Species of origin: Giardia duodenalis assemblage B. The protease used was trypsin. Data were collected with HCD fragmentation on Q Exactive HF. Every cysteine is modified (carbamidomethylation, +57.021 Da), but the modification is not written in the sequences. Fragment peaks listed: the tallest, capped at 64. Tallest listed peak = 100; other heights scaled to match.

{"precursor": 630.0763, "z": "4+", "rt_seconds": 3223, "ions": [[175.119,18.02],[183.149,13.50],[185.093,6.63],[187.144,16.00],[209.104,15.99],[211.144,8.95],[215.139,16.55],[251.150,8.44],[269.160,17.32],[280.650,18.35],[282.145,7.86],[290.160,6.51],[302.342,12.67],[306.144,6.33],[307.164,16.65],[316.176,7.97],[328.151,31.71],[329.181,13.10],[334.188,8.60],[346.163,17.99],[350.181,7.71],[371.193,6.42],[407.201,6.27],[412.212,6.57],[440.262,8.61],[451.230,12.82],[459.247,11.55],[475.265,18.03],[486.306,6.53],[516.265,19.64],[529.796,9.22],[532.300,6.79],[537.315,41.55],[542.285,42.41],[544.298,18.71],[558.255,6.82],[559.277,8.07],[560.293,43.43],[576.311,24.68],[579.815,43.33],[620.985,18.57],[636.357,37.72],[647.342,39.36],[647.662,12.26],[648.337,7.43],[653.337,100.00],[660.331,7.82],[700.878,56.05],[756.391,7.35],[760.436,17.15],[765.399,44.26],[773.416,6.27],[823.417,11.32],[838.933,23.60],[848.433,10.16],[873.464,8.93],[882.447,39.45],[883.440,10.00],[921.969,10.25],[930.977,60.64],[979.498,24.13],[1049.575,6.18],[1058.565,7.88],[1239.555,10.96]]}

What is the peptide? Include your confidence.
HAHITPPSFEEIASALREEINR (0.99)

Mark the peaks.
653.337 (y17(3+)); 930.977 (y16(2+)); 700.878 (y12(2+)); 765.399 (y13(2+)); 560.293 (b5); 579.815 (y10(2+)); 542.285 (b5-H2O); 882.447 (y15(2+)); 636.357 (y11(2+)); 328.151 (b3-H2O); 979.498 (y17(2+)); 838.933 (y14(2+)); 544.298 (y9(2+)); 620.985 (y16(3+)); 280.650 (b5(2+)); 175.119 (y1); 346.163 (b3); 215.139 (IT internal); 187.144 (IT-CO internal); 209.104 (b2); 329.181 (b6(2+)); 459.247 (b4); 823.417 (b8-H2O); 921.969 (y16-H2O(2+)); 334.188 (y8(3+)); 251.150 (HI internal); 559.277 (b10(2+)); 282.145 (PPS internal); 660.331 (y5); 756.391 (y13-H2O(2+)); 558.255 (PPSFE internal); 532.300 (a5); 185.093 (PS internal); 412.212 (b8-H2O(2+))